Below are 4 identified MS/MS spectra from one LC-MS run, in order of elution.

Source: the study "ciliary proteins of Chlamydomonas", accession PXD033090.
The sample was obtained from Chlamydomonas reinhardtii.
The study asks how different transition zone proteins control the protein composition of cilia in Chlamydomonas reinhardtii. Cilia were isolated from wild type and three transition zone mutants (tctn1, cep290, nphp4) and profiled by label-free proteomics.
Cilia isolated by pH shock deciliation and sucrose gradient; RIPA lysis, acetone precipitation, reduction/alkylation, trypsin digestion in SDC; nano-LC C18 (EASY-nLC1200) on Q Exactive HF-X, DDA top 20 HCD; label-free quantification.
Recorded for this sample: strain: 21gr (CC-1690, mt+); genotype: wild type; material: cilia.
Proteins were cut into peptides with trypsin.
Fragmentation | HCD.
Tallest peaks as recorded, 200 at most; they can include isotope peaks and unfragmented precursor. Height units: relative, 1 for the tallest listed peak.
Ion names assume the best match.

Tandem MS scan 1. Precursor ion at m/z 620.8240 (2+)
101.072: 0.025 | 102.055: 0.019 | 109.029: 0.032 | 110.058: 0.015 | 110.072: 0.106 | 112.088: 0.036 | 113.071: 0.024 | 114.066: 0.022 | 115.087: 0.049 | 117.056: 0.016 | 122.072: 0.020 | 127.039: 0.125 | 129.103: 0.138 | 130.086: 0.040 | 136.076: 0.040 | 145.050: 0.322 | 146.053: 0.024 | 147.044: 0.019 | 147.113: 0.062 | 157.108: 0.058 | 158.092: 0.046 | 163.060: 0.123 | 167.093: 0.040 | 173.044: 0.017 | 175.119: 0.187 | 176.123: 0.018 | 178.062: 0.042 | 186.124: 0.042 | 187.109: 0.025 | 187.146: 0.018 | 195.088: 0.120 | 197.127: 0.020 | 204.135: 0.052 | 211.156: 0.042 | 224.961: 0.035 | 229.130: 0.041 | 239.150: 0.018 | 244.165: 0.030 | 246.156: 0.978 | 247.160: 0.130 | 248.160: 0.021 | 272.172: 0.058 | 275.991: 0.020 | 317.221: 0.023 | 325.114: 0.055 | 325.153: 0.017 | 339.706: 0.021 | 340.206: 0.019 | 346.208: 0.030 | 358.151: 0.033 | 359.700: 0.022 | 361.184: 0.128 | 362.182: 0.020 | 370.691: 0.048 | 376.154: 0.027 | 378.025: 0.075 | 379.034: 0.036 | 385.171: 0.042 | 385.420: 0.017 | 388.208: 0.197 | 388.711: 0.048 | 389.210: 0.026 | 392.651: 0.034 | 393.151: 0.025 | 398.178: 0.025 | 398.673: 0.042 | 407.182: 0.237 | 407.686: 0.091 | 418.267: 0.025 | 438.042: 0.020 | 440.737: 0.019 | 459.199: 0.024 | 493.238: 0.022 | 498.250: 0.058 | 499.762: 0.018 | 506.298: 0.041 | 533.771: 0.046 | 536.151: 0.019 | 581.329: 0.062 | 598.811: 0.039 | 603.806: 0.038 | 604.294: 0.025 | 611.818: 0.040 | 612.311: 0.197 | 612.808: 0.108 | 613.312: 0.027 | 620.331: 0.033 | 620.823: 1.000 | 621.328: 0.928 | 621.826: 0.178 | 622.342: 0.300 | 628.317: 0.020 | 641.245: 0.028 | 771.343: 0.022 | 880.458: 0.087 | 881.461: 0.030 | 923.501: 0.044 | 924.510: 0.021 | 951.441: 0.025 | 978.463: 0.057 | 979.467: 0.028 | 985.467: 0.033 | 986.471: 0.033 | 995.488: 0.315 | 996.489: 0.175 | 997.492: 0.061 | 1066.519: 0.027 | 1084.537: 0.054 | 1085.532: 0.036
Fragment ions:
y1	175.119
y2	246.156
y3	361.184
y7	771.343
y9	985.467
y9²⁺	493.238
y10	1084.537
b6²⁺	339.706
b8	880.458
b8²⁺	440.737
b9	995.488
b9²⁺	498.250
b10	1066.519
b10²⁺	533.771
y1-H2O	157.108
y1-NH3	158.092
y2-NH3	229.130
b2-NH3	239.150
b9-NH3	978.463
p-H2O²⁺	611.818
p-NH3²⁺	612.311
p²⁺	620.823
imm(H)	110.072
imm(R-NH3)	112.088
y1 isotope	176.123
y2 isotope	247.160
b6²⁺ isotope	340.206
p-NH3²⁺ isotope	612.808
p-NH3²⁺ 2nd isotope	613.312
p²⁺ isotope	621.328
p²⁺ 2nd isotope	621.826
b8 isotope	881.461
b9-NH3 isotope	979.467
y9 isotope	986.471
b9 isotope	996.489
b9 2nd isotope	997.492
y10 isotope	1085.532
First choice: RVTIAHSDDAR (0.99)
Molecular formula: C50H85N19O18
Calculated mass: 1239.6320 Da
Backbone bonds with an ion: 7 of 10
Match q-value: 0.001
Neutral mass: 1239.633 Da

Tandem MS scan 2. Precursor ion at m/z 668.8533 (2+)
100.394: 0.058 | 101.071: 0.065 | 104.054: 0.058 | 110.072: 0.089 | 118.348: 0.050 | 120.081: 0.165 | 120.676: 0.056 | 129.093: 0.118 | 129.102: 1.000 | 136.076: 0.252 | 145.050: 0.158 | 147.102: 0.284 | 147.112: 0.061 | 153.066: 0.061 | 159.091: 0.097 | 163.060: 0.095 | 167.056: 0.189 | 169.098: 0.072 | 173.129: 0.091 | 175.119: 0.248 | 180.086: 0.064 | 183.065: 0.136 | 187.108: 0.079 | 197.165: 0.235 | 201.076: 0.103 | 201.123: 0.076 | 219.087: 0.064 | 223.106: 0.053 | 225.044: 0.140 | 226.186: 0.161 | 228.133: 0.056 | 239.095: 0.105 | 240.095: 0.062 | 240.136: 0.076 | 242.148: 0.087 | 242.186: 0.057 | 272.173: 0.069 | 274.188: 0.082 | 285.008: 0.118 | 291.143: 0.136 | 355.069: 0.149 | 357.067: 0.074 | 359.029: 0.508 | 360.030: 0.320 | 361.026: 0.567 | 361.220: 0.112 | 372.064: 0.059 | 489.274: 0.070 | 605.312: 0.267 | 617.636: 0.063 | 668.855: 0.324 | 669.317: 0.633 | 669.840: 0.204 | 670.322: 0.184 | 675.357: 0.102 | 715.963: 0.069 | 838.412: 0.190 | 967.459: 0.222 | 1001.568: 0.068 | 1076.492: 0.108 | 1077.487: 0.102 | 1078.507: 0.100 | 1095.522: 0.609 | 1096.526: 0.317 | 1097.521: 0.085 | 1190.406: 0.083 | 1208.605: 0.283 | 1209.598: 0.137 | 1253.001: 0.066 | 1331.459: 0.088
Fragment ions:
y1	175.119
y2	274.188
y3	361.220
y4	489.274
y5	675.357
y6	838.412
y7	967.459
y8	1095.522
y9	1208.605
b2	242.186
y8-NH3	1078.507
p²⁺	668.855
imm(Q)	101.071
imm(Y)	136.076
imm(W)	159.091
y8 isotope	1096.526
y8 2nd isotope	1097.521
y9 isotope	1209.598
First choice: KIQEYWQSVR (0.99)
Molecular formula: C61H93N17O17
Calculated mass: 1335.6935 Da
Backbone bonds with an ion: 9 of 9
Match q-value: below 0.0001
Neutral mass: 1335.692 Da

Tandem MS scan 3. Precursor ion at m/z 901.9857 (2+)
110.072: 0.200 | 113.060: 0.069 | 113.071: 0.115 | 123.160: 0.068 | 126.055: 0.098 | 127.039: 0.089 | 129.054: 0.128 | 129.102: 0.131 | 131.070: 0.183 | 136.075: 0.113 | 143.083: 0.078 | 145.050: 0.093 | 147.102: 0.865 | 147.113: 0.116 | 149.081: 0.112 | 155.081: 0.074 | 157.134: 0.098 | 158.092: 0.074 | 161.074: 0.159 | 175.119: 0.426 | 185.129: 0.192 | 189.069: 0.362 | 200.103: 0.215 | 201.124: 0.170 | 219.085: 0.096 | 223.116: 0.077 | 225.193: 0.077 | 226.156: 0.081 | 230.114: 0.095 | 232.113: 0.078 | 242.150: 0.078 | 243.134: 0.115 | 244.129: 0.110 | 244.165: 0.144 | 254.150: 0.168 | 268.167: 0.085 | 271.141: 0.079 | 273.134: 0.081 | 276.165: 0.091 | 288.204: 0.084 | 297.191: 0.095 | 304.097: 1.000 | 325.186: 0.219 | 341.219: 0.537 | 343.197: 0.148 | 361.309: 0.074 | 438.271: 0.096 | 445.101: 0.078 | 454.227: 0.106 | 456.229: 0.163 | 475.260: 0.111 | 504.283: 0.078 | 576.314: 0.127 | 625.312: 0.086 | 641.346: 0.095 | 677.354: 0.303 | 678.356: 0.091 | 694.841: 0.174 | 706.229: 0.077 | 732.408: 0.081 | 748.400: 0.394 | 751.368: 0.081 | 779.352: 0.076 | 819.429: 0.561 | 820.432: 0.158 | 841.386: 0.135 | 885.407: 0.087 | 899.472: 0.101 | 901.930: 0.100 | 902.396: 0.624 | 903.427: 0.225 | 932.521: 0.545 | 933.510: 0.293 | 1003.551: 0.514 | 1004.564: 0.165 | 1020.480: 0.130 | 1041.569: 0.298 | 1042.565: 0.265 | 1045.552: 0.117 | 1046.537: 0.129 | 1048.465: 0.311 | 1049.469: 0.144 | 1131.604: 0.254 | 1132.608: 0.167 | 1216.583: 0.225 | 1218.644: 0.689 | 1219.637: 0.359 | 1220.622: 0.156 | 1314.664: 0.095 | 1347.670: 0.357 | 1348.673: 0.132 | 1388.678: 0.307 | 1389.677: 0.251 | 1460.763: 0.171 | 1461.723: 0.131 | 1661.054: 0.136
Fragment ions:
y1	175.119
y2	276.165
y4	475.260
y5	576.314
y6	677.354
y7	748.400
y8	819.429
y9	932.521
y10	1003.551
y11	1131.604
y12	1218.644
y13	1347.670
y14	1460.763
b2	185.129
b3	242.150
b4	343.197
y1-NH3	158.092
b4-H2O	325.186
b5-H2O	438.271
a2	157.134
internal-AGT	230.114
internal-AAT	244.129
y6 isotope	678.356
y8 isotope	820.432
y11 isotope	1132.608
y12 isotope	1219.637
y13 isotope	1348.673
First choice: LAGTLESQALAATTAQTR (0.99)
Molecular formula: C75H131N23O28
Calculated mass: 1801.9534 Da
Backbone bonds with an ion: 15 of 17
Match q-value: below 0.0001
Neutral mass: 1801.957 Da

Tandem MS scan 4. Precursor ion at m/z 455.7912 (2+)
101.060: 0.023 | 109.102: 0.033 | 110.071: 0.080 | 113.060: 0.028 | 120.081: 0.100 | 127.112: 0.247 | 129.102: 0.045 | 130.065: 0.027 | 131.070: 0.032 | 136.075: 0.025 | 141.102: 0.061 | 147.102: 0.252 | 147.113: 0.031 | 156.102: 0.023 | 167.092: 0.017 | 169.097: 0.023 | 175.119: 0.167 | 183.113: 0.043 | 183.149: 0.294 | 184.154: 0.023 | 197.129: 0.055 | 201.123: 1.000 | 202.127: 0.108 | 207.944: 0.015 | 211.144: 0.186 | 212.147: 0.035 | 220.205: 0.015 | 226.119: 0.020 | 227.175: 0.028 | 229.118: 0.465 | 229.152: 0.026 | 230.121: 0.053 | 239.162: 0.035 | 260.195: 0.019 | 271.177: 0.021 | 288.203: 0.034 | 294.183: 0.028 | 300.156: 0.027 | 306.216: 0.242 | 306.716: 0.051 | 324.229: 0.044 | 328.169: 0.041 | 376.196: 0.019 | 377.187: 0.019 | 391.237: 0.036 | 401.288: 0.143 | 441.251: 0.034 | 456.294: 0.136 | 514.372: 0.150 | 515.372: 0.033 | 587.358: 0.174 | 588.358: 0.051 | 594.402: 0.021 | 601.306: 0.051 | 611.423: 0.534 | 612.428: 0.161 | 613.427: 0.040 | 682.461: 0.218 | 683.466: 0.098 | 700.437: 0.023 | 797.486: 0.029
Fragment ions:
y1	175.119
y2	288.203
y3	401.288
y4	514.372
y5	611.423
y5²⁺	306.216
y6	682.461
b2	229.118
b3	300.156
y2-NH3	271.177
y5-NH3	594.402
a2	201.123
internal-AP-CO	141.102
internal-AP	169.097
internal-PL-CO	183.149
internal-PL	211.144
internal-LL	227.175
internal-PLL	324.229
internal-PL-CO isotope	184.154
a2 isotope	202.127
internal-PL isotope	212.147
b2 isotope	230.121
y5²⁺ isotope	306.716
y4 isotope	515.372
y5 isotope	612.428
y5 2nd isotope	613.427
y6 isotope	683.466
First choice: DLAPLLLR (0.99)
Molecular formula: C42H75N11O11
Calculated mass: 909.5648 Da
Backbone bonds with an ion: 6 of 7
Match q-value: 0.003
Neutral mass: 909.568 Da